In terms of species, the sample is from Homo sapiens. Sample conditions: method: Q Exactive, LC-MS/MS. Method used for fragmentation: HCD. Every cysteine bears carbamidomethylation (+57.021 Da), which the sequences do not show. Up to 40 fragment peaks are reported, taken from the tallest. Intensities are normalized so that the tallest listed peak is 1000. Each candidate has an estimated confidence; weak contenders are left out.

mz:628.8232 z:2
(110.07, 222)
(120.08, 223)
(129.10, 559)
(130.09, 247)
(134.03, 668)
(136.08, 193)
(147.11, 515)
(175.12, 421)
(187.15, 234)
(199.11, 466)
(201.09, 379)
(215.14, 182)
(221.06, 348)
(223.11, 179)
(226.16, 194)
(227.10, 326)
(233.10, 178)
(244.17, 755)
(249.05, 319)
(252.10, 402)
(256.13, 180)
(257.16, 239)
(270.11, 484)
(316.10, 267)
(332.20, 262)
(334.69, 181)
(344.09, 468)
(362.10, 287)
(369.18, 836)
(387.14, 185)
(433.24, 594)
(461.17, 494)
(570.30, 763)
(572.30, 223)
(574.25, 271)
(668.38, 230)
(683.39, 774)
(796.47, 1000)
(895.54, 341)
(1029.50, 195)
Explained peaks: y1+ = 147.11, y3+ = 332.20, y4+ = 433.24, y5+ = 570.30, y6+ = 683.39, y7+ = 796.47, y8+ = 895.54, y1-H2O+ = 129.10, y1-NH3+ = 130.09, y2-H2O+ = 257.16, H immonium = 110.07
Sequence: [Carbamyl]-ASCVLLHTGQK
ID confidence: strong
PTMs: carbamylation on the N-terminus
Chemical formula: C52H89N17O17S
Calculated mass: 1255.6343 Da
Error: -2.0 ppm
Backbone bonds with an ion: 7 of 10
From protein: Aldo-keto reductase family 1 member A1 (AKR1A1, P14550)
Protein positions: 3-13
Precursor neutral mass: 1255.632 Da
Residues the ladder does not order: A1-C3, G9-Q10